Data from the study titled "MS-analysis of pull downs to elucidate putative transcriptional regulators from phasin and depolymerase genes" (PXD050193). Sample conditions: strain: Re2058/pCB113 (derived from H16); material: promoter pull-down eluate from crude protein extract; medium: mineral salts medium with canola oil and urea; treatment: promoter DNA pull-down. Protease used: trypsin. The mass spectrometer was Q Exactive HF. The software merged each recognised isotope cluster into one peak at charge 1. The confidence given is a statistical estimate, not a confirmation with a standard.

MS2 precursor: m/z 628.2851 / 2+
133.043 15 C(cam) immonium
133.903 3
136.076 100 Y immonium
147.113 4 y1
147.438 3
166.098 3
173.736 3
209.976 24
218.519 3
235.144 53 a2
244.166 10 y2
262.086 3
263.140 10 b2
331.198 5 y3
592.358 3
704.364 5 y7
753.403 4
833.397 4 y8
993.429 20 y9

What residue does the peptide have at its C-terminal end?
Lysine, K.

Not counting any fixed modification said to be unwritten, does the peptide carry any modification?
Yes, namely carbamidomethylation on C3.

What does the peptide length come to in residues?
Residues: 11.

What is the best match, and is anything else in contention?
YVC(cam)ENSATSPK
Match confidence: firm

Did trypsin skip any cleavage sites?
There are none.

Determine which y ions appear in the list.
y1, y2, y3, y7, y8 and y9.